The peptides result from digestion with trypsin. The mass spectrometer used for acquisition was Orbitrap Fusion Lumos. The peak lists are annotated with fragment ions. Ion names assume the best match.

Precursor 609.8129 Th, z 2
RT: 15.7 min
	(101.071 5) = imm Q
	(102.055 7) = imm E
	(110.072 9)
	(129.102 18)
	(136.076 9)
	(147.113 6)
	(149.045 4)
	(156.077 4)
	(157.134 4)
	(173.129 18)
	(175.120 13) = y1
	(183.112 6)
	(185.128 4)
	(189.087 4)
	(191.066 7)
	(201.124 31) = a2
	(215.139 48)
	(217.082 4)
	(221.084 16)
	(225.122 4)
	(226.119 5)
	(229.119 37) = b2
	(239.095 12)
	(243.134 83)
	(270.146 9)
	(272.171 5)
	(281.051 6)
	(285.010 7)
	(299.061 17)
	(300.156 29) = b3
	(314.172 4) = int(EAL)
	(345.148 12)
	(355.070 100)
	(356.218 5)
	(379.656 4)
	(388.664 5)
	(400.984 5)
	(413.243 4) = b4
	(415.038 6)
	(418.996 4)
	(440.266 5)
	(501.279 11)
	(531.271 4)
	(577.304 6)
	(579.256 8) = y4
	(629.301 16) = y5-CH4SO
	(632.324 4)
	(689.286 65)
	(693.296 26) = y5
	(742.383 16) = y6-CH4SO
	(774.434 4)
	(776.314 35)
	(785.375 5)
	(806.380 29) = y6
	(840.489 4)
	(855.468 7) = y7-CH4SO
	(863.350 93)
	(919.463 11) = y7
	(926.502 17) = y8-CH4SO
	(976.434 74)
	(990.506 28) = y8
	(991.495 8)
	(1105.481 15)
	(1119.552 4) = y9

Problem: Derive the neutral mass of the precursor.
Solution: 1217.611 Da. Working: subtract the proton mass 1.00728 from the m/z, then multiply by 2.

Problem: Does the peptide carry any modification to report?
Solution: Yes. To report: oxidation on M8.

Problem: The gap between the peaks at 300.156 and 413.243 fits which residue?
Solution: The peaks are 113.087 apart, matching leucine or isoleucine (L/I) with residue mass 113.084.

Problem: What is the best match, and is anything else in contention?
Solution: VEALLNQM(ox)ER (0.99)

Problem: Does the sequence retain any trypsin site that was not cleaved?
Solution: The peptide contains none.

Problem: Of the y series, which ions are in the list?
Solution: y1, y4, y5, y6, y7, y8 and y9.

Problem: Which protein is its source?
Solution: Cell division protein ZapD (zapD, Q9KPE2), residues 20 to 29.

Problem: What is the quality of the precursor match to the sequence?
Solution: We calculate m/z 609.8110, so the error is +3.1 ppm.